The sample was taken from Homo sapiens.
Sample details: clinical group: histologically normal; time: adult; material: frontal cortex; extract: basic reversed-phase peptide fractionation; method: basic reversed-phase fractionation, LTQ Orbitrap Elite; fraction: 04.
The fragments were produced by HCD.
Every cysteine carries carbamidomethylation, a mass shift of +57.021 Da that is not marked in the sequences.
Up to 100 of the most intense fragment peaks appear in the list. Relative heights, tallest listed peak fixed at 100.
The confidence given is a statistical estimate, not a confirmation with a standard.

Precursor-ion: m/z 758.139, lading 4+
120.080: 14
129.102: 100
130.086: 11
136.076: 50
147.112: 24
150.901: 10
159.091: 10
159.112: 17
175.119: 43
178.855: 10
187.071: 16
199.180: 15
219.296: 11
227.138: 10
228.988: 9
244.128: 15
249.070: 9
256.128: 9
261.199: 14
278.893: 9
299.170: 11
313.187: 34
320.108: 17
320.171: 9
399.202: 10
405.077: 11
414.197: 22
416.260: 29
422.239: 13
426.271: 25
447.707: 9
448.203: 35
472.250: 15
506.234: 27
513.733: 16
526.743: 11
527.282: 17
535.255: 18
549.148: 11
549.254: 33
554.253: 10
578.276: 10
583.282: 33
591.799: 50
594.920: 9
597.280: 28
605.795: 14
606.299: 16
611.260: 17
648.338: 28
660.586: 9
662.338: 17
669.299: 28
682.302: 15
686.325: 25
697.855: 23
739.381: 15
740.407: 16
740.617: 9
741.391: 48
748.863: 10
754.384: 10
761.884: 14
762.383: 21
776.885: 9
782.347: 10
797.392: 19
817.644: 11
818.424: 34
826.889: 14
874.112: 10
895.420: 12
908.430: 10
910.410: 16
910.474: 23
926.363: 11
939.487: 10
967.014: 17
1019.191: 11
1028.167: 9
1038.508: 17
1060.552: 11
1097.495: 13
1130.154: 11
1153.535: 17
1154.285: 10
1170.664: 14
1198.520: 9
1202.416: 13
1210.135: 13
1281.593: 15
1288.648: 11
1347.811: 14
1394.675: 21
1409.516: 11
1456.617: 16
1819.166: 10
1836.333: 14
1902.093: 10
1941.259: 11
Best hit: YRGEYKDNALLAQLIQDKLDAYKADD, probability 0.99
PTMs: none; Elemental formula: C134H209N35O45; Calculated monoisotopic mass: 3028.5142 Da; Matched intensity: 42%; Bond coverage: 20 of 25; Measured neutral mass: 3028.527 Da
Peaks accounted for: [(249.07, "y2"), (320.11, "y3"), (448.20, "y4"), (611.26, "y5"), (682.30, "y6"), (910.41, "y8"), (1038.51, "y9"), (1153.54, "y10"), (1281.59, "y11"), (1394.68, "y12"), (754.38, "y13^2+"), (910.47, "y16^2+"), (967.01, "y17^2+"), (320.17, "b2"), (506.23, "b4"), (669.30, "b5"), (797.39, "b6"), (399.20, "b6^2+"), (513.73, "b8^2+"), (1097.50, "b9"), (549.25, "b9^2+"), (605.80, "b10^2+"), (662.34, "b11^2+"), (697.86, "b12^2+"), (761.88, "b13^2+"), (818.42, "b14^2+"), (1060.55, "b18^2+"), (1210.14, "b21^2+"), (447.71, "b7-18^2+"), (597.28, "b10-17^2+"), (299.17, "NAL internal"), (313.19, "LAQ internal"), (414.20, "DNAL internal"), (426.27, "LLAQ internal"), (136.08, "immonium Y"), (606.30, "b10^2+ iso1"), (762.38, "b13^2+ iso1")]